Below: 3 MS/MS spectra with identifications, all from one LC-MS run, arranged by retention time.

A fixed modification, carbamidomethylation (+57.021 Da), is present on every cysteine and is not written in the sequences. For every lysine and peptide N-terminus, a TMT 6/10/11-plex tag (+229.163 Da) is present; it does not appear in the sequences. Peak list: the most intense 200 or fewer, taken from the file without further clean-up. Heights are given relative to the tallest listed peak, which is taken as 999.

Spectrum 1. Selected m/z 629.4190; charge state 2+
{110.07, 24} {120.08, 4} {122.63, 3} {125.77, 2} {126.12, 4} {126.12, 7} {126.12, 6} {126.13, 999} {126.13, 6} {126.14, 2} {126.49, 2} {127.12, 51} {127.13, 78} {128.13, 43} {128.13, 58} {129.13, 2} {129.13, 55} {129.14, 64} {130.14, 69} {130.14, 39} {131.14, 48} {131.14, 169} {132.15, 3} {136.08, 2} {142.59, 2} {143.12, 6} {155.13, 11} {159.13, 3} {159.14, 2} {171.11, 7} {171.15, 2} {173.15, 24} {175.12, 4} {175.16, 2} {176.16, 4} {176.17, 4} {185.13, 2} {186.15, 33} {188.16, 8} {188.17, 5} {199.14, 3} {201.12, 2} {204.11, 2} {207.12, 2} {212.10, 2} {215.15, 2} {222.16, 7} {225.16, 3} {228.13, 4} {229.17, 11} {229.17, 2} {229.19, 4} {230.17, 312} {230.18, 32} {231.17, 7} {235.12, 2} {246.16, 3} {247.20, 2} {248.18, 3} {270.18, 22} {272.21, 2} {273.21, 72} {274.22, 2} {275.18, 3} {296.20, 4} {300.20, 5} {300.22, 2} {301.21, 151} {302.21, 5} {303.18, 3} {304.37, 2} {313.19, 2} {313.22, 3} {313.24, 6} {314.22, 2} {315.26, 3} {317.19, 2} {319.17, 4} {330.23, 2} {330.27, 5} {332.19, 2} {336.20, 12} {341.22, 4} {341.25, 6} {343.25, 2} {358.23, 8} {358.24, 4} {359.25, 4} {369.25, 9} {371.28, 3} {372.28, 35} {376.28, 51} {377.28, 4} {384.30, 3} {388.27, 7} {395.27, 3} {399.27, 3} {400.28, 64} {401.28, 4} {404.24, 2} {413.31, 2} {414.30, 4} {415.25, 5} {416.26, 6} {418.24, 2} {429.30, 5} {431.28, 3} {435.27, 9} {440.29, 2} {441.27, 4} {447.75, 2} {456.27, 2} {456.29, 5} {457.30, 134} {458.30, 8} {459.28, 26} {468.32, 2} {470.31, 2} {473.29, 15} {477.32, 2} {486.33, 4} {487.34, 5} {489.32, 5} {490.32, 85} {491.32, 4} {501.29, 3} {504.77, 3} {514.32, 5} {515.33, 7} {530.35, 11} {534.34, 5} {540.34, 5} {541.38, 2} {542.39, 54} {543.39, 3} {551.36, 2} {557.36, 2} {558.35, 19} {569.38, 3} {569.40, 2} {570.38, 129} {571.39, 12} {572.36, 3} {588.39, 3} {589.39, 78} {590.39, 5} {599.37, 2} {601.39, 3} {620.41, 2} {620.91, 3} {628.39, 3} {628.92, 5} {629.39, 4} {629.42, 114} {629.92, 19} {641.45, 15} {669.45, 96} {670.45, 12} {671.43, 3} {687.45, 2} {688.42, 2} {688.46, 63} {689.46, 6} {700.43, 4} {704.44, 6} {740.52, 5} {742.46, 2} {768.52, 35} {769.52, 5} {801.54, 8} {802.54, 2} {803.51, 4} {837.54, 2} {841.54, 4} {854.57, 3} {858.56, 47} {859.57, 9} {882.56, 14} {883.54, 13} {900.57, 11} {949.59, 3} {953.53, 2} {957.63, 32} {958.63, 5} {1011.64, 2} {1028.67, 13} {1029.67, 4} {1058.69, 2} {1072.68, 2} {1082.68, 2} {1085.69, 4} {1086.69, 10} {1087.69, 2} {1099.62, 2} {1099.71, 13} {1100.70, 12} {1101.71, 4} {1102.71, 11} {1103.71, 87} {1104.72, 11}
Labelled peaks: reporter ion 126.12; reporter ion 126.12; reporter ion 126.12; reporter ion 126.13; reporter ion 126.13; reporter ion 126.14; reporter ion 127.12; reporter ion 127.13; reporter ion 128.13; reporter ion 128.13; reporter ion 129.13; reporter ion 129.13; reporter ion 129.14; reporter ion 130.14; reporter ion 130.14; reporter ion 131.14; reporter ion 131.14; reporter ion M+1 132.15; int. GI-CO 143.12; int. GI 171.11; int. VV-CO 171.15; int. VV 199.14; tag ion 230.17; tag ion M+1 231.17; int. VGI 270.18; a1 273.21; a1 M+1 274.22; b1 301.21; b1 M+1 302.21; int. VVN 313.19; y1-NH3 359.25; int. VGIV 369.25; a2 372.28; y1 376.28; y1 M+1 377.28; b2 400.28; b2 M+1 401.28; a3 429.30; b3 457.30; b3 M+1 458.30; y2-NH3 473.29; y2 490.32; y2 M+1 491.32; a4 542.39; a4 M+1 543.39; b4 570.38; b4 M+1 571.39; y3-NH3 572.36; y3 589.39; y3 M+1 590.39; p-H2O²⁺ 620.41; p-NH3²⁺ 620.91; p²⁺ 629.42; p²⁺ M+1 629.92; a5 641.45; b5 669.45; b5 M+1 670.45; y4-NH3 671.43; y4 688.46; y4 M+1 689.46; a6 740.52; b6 768.52; b6 M+1 769.52; y5 801.54; y5 M+1 802.54; y6-NH3 841.54; a7 854.57; y6 858.56; y6 M+1 859.57; b7 882.56; y7 957.63; y7 M+1 958.63
Assignment: AVGIVVNK, very strong
Modified residues: only the fixed ones; Elemental formula: C52[13C]8H106N12[15N]2O14; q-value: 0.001; From protein: Large ribosomal subunit protein eL21 (RPL21, P46778); Taxon: Homo sapiens; Peptide ends: one end was not made by the enzyme; Residues the ladder does not order: none

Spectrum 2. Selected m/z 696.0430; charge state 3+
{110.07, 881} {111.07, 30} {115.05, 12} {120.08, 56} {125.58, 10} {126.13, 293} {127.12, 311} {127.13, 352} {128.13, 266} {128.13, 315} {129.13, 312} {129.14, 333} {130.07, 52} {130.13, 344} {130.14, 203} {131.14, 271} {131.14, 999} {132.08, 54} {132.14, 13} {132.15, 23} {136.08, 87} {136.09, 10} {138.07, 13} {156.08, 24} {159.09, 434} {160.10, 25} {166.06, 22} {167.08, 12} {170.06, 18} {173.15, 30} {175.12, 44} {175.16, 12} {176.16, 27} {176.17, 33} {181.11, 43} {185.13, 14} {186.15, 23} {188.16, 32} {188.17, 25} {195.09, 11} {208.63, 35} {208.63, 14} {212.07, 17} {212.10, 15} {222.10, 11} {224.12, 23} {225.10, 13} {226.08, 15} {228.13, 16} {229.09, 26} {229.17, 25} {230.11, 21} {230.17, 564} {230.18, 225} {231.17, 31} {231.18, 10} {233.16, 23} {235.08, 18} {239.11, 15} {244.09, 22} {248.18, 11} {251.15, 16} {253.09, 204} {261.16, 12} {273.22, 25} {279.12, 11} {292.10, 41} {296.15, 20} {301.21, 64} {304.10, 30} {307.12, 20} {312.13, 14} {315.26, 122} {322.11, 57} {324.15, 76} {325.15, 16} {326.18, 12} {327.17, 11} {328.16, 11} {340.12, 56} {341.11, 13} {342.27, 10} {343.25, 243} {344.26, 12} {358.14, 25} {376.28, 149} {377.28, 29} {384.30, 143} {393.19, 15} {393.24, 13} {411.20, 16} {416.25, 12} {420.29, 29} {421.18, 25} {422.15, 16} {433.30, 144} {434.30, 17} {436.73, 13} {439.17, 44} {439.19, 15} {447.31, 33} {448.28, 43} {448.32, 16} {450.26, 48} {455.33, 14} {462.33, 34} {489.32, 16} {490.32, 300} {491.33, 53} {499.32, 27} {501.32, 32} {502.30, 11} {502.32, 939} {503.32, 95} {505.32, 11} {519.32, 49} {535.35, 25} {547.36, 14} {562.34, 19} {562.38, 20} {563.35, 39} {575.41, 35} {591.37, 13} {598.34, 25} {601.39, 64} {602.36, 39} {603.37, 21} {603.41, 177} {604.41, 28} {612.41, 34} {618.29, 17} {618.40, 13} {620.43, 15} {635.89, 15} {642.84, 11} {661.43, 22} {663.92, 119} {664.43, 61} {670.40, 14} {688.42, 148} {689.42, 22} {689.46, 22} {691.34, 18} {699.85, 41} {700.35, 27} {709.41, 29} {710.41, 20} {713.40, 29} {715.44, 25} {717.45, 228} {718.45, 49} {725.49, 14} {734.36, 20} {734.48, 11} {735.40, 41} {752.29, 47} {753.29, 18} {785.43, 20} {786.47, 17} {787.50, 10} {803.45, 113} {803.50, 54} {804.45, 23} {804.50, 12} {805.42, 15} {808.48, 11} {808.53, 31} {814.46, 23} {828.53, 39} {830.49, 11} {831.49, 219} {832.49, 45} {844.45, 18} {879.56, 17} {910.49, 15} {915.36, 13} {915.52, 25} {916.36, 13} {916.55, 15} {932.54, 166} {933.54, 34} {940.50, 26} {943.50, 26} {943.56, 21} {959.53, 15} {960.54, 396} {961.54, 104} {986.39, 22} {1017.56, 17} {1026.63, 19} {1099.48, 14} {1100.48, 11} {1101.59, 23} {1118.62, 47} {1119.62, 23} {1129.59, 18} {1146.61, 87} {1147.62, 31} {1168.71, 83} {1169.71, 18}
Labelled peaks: imm. H 110.07; imm. H M+1 111.07; imm. F 120.08; reporter ion 126.13; reporter ion 127.12; reporter ion 127.13; reporter ion 128.13; reporter ion 128.13; reporter ion 129.13; reporter ion 129.14; reporter ion 130.13; reporter ion 130.14; reporter ion 131.14; reporter ion 131.14; reporter ion M+1 132.14; reporter ion M+1 132.15; imm. W 159.09; imm. W M+1 160.10; int. HD-CO 225.10; int. NE-H2O 226.08; int. IN 228.13; int. NN 229.09; tag ion 230.17; tag ion M+1 231.17; int. FI-CO 233.16; int. NE 244.09; int. HD 253.09; int. FI 261.16; int. WH-CO 296.15; a1 315.26; int. HDS-H2O 322.11; int. WH 324.15; int. WH M+1 325.15; int. HDS 340.12; b1 343.25; b1 M+1 344.26; int. NNE 358.14; y1 376.28; y1 M+1 377.28; y2 433.30; y2 M+1 434.30; int. WHD 439.17; int. HDSV 439.19; a2 462.33; b2 490.32; b2 M+1 491.33; y3 502.32; y3 M+1 503.32; a3 575.41; y4 601.39; b3 603.41; b3 M+1 604.41; y5-H2O 670.40; y5 688.42; y5 M+1 689.42; a4 689.46; b9-NH3²⁺ 691.34; b9²⁺ 699.85; b9²⁺ M+1 700.35; b4 717.45; b4 M+1 718.45; b10-H2O²⁺ 734.36; y6-H2O 785.43; y6 803.45; a5 803.50; y6 M+1 804.45; a5 M+1 804.50; b5-NH3 814.46; b5 831.49; b5 M+1 832.49; a6 932.54; a6 M+1 933.54; y7 940.50; b6-NH3 943.50; b6 960.54; b6 M+1 961.54; a7 1118.62; a7 M+1 1119.62; b7-NH3 1129.59; b7 1146.61; b7 M+1 1147.62
Assignment: IFINNEWHDSVS[-18.0106]GK, strong
Modified residues: dehydration on S12; Elemental formula: C90[13C]8H146N22[15N]2O26; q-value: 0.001; From protein: Aldehyde dehydrogenase 1A1 (ALDH1A1, P00352); Taxon: Homo sapiens; Residues the ladder does not order: none

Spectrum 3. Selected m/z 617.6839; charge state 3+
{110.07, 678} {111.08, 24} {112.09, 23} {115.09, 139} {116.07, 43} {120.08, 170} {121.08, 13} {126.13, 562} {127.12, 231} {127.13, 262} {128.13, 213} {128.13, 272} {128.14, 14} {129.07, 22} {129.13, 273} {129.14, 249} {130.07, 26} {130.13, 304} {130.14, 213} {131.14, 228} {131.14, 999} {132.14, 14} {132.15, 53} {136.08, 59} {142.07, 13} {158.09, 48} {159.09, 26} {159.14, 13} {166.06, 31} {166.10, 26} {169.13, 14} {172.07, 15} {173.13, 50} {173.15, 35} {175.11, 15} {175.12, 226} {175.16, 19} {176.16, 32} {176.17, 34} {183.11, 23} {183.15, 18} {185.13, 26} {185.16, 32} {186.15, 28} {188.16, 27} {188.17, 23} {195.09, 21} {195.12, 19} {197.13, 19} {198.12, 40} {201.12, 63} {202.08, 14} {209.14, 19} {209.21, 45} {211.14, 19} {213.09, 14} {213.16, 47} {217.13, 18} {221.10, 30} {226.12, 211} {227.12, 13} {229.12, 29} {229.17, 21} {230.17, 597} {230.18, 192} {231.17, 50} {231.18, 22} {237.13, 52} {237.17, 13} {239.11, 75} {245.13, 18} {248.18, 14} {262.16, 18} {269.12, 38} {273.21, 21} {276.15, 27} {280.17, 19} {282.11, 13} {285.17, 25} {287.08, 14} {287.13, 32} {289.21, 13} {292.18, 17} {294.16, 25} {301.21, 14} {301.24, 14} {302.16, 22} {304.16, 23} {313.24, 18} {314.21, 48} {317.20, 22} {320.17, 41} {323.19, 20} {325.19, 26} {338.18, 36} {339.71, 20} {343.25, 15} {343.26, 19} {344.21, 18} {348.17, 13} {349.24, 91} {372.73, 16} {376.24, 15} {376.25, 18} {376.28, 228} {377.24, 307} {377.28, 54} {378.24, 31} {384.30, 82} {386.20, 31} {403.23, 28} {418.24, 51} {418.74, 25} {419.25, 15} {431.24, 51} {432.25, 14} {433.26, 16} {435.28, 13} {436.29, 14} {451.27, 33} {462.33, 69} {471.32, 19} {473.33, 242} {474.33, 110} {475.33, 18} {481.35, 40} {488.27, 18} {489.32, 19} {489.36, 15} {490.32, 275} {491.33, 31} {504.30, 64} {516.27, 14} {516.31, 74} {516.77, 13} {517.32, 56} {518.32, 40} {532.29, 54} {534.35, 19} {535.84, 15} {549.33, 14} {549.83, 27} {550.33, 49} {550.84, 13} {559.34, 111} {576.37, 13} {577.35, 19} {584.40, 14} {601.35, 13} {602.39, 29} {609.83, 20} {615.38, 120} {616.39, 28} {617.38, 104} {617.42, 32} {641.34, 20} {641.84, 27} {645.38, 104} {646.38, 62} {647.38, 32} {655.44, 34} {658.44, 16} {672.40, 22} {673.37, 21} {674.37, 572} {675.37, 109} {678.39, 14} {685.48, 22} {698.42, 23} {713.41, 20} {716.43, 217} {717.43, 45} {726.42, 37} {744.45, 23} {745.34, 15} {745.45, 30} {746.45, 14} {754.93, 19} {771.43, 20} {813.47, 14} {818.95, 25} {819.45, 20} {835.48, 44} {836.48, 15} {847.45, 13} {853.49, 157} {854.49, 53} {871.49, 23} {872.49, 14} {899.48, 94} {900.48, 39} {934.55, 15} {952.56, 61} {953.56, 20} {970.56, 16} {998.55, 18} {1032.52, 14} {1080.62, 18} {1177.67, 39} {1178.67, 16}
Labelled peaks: imm. H 110.07; imm. H M+1 111.08; imm. R-NH3 112.09; imm. F 120.08; imm. F M+1 121.08; reporter ion 126.13; reporter ion 127.12; reporter ion 127.13; reporter ion 128.13; reporter ion 128.13; reporter ion 128.14; reporter ion 129.13; reporter ion 129.14; reporter ion 130.13; reporter ion 130.14; reporter ion 131.14; reporter ion 131.14; reporter ion M+1 132.14; reporter ion M+1 132.15; y1-NH3 158.09; int. TV-CO 173.13; y1 175.12; int. LS[-18.0106] 183.11; int. VL-CO 185.16; int. PQ-CO 198.12; int. TV 201.12; int. VH-CO 209.14; int. DP 213.09; int. VL 213.16; int. HT-H2O 221.10; int. PQ 226.12; int. PQ M+1 227.12; int. VE 229.12; tag ion 230.17; tag ion M+1 231.17; int. VH 237.13; int. HT 239.11; int. S[-18.0106]DP 282.11; y2-NH3 287.13; y2 304.16; int. TVL 314.21; int. VHT-H2O 320.17; int. PQV 325.19; int. VHT 338.18; a1 349.24; b1 377.24; b1 M+1 378.24; y3-NH3 386.20; y3 403.23; y7-H2O²⁺ 418.24; y7-H2O²⁺ M+1 418.74; int. HTVL 451.27; a2 462.33; b2 490.32; b2 M+1 491.33; y4 516.31; y9-NH3²⁺ 532.29; b3 559.34; b9-H2O²⁺ 609.83; y5 615.38; y5 M+1 616.39; a4 646.38; a4 M+1 647.38; b4 674.37; b4 M+1 675.37; y6-H2O 698.42; y6 716.43; y6 M+1 717.43; b5 771.43; y7-H2O 835.48; y7-H2O M+1 836.48; y7 853.49; y7 M+1 854.49; a6 871.49; a6 M+1 872.49; b6 899.48; b6 M+1 900.48; y8-H2O 934.55; y8 952.56; y8 M+1 953.56; a7 970.56; b7 998.55; y9 1080.62; y10 1177.67; y10 M+1 1178.67
Assignment: FLS[-18.0106]DPQVHTVLVER, strong
Modified residues: dehydration on S3; Elemental formula: C82[13C]4H136N21[15N]O23; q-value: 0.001; From protein: Cytoplasmic dynein 1 heavy chain 1 (DYNC1H1, Q14204); Taxon: Homo sapiens; Residues the ladder does not order: none

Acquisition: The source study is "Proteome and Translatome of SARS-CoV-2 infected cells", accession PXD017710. This sample is of Homo sapiens origin. Conditions of this sample: run type: fraction series; material: cells; fraction: 7. The protease used was trypsin. The fragmentation method was HCD, and the measurements were made on Q Exactive HF.